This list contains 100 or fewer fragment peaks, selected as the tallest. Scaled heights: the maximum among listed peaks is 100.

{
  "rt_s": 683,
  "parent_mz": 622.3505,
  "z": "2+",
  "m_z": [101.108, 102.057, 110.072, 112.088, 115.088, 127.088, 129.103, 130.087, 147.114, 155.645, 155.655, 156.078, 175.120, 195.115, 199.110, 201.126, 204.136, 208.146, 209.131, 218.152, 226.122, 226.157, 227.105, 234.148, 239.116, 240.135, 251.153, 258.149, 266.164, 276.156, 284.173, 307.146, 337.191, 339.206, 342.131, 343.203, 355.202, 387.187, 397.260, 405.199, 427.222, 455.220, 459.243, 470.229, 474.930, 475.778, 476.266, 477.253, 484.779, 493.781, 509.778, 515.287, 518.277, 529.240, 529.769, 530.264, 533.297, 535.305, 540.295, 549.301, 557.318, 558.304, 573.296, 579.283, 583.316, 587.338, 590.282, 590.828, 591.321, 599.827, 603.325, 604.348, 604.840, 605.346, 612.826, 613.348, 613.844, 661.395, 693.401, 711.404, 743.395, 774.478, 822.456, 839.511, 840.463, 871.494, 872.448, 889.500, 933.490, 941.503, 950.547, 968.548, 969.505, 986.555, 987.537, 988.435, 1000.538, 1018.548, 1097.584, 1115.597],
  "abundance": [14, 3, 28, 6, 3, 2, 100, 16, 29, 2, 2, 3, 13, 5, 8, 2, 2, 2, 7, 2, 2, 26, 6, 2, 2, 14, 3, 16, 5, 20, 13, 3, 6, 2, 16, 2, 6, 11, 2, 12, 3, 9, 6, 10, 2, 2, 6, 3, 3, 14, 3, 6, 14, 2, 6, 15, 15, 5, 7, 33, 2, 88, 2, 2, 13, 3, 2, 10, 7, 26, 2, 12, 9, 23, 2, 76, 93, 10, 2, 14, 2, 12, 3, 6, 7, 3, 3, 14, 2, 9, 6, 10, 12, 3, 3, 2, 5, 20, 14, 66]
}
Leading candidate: KPEDIKKEEK (confidence 0.99)
PTMs: none | Chemical formula: C54H94N14O19 | Monoisotopic mass: 1242.6820 Da | Error: +3.6 ppm | Intensity explained: 71% | Bonds covered: 9 of 9 | Source protein: Scaffold attachment factor B2 (SAFB2, Q14151) | Position in protein: 536-545 | Organism: Homo sapiens | Order not fixed by the main ion series: none
Ions assigned:
101.11,a1
102.06,E immonium
129.10,y1-H2O
130.09,y1-NH3
147.11,y1
199.11,int PE-CO
208.15,b2-H2O
209.13,b2-NH3
226.16,b2
227.11,int PE
258.15,y2-H2O
276.16,y2
337.19,b3-H2O
342.13,int PED
355.20,b3
387.19,y3-H2O
405.20,y3
455.22,int PEDI
470.23,b4
475.78,b8-H2O 2+
476.27,b8-NH3 2+
484.78,b8 2+
509.78,y8 2+
515.29,y4-H2O
533.30,y4
540.30,b9-H2O 2+
549.30,b9 2+
558.30,y9 2+
583.32,b5
613.35,prec-H2O 2+
613.84,prec-NH3 2+
661.40,y5
693.40,b6-H2O
711.40,b6
774.48,y6
839.51,b7
871.49,y7-H2O
889.50,y7
950.55,b8-H2O
968.55,b8
1000.54,y8-H2O
1018.55,y8
1097.58,b9
1115.60,y9

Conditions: Sample from Homo sapiens. Sample conditions: material: cell line; strain: IOSE397. Digestion was done with trypsin. Precursor fragmentation: HCD.